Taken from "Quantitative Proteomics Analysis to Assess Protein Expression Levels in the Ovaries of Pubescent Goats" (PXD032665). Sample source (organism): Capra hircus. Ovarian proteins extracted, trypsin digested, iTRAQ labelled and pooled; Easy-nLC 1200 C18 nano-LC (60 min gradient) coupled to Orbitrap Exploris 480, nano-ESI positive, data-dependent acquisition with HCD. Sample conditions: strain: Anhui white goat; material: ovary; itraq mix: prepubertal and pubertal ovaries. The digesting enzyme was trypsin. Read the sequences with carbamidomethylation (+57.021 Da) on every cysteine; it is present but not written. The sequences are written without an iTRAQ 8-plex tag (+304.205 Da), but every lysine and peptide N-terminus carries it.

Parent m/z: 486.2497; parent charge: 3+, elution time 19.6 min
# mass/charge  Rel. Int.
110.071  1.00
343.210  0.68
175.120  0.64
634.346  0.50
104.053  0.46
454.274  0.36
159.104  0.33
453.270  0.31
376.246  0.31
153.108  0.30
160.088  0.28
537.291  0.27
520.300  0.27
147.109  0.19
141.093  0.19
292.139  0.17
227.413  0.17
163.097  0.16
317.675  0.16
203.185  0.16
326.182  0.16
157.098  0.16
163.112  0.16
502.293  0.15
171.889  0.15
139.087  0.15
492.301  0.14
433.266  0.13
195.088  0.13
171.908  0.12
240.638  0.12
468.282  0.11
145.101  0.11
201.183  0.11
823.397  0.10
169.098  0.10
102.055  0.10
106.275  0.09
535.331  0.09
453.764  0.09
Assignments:
ion	m/z
y1	175.120
y3	343.210
y4++	240.638
y5	537.291
y6	634.346
y6++	317.675
b1	376.246
b2	433.266
b3	520.300
b6	823.397
y3-NH3	326.182
b3-H2O	502.293
internal-PA	169.098
internal-GH	195.088
internal-PGH	292.139
immonium M	104.053
immonium H	110.071
Possible sequences:
1. AGSMGDPGHPAR, 90%
Elemental formula: C53[13C]7H97N20[15N]O19S
Precursor mass error: +5.3 ppm
Explained intensity: 57%
Residues the ladder does not order: M4-D6, P10-A11